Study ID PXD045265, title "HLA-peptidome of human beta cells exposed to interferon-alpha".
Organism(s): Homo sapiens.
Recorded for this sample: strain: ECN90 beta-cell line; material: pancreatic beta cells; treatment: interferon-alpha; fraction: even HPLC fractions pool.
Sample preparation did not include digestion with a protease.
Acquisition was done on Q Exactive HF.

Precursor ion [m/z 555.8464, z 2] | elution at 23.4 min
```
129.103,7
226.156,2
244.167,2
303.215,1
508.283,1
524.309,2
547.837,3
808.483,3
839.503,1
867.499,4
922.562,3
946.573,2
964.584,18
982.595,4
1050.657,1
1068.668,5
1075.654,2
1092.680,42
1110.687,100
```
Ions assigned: 303.215 = y2 | 808.483 = b7 | 964.584 = b8 | 129.103 = y1-H2O | 946.573 = b8-H2O | 1110.687 = precursor
Shortlist: {"RVAPRLDRK": "90%"}
Elemental formula: C47H87N19O12; Precursor error: +0.1 ppm; Bond coverage: 2 of 8; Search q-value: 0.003; Protein: E3 ubiquitin-protein ligase TRIP12 (TRIP12, Q14669); Protein positions: 1581-1589; Measured neutral mass: 1109.678 Da; Residues the ladder does not order: R1-D7